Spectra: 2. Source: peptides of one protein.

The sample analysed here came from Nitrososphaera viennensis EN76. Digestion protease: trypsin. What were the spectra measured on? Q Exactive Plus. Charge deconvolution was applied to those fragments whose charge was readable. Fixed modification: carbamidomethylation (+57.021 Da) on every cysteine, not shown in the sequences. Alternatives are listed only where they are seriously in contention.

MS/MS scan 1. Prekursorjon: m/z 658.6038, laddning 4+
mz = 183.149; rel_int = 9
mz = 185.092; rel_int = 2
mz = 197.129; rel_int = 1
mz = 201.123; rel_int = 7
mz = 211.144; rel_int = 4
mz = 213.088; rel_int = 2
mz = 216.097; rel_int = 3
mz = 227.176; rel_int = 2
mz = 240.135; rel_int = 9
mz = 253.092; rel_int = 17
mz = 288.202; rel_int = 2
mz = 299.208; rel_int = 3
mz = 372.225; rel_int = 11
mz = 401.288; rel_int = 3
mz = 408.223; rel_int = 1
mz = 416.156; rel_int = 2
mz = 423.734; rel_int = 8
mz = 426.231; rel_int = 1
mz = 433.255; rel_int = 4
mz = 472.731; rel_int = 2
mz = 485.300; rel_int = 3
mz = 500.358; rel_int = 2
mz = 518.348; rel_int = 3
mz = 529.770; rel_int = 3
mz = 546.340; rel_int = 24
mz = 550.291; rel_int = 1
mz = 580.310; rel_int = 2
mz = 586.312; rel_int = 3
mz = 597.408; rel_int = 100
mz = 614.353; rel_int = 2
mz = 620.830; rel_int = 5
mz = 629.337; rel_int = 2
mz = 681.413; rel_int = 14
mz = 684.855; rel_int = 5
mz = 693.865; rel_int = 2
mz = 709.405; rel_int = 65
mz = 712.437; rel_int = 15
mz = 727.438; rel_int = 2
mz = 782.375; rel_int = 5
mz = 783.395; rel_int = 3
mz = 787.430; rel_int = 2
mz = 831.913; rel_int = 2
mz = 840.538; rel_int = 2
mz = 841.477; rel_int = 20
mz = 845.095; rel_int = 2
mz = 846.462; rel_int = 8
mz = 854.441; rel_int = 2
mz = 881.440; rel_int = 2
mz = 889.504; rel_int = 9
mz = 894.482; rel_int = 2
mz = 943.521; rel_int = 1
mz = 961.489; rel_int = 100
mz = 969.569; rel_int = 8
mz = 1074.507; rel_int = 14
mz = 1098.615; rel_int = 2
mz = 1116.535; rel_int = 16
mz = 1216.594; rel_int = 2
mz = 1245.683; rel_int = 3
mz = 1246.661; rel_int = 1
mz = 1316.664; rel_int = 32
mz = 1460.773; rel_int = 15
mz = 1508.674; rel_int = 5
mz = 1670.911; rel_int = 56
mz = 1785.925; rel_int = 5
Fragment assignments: 288.202 (y2), 401.288 (y3), 500.358 (y4), 597.408 (y5), 299.208 (y5(2+)), 712.437 (y6), 841.477 (y7), 969.569 (y8), 1098.615 (y9), 1245.683 (y10), 1460.773 (y12), 787.430 (y13(2+)), 1670.911 (y14), 1785.925 (y15), 433.255 (b3), 546.340 (b4), 709.405 (b5), 846.462 (b6), 423.734 (b6(2+)), 961.489 (b7), 529.770 (b8(2+)), 586.312 (b9(2+)), 693.865 (b11(2+)), 831.913 (b13(2+)), 472.731 (b7-NH3(2+)), 620.830 (b10-H2O(2+)), 684.855 (b11-H2O(2+)), 518.348 (a4), 183.149 (int. PL-CO), 185.092 (int. DP-CO), 197.129 (int. PV), 201.123 (int. LS), 211.144 (int. PL), 213.088 (int. DP), 216.097 (int. SQ), 227.176 (int. LL), 253.092 (int. HD), 416.156 (int. YHD)
Putative peptide: RIYIYHDPLSQFEKEDPVLLR (confidence 0.99)

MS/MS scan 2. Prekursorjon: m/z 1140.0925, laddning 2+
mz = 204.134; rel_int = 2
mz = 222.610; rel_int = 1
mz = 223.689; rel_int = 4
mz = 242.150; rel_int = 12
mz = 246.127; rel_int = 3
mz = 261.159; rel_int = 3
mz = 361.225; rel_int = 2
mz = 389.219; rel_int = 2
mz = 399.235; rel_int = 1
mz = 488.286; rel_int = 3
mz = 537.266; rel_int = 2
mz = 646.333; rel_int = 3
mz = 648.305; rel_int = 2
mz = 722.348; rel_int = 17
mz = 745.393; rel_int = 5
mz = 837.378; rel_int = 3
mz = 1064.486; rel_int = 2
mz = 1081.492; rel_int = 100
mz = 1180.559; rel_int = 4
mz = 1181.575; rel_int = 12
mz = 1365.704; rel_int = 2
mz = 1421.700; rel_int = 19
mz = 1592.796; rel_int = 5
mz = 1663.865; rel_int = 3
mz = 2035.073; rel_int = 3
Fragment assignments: 204.134 (y2), 537.266 (y5), 722.348 (y7), 837.378 (y8), 1081.492 (y10), 1180.559 (y11), 1421.700 (y14), 242.150 (b3), 389.219 (b4), 488.286 (b5), 745.393 (b8), 648.305 (y6-NH3), 361.225 (a4), 261.159 (int. LF)
Putative peptide: GALFVEAGLGALVPFDGQGFEGK (confidence 0.99)

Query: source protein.
RNA-binding protein (NVIE_005130, A0A060HDA2).

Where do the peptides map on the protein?
RIYIYHDPLSQFEKEDPVLLR (40-60), GALFVEAGLGALVPFDGQGFEGK (121-143).

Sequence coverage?
The peptides include 44 of the 279 residues of the protein (16%).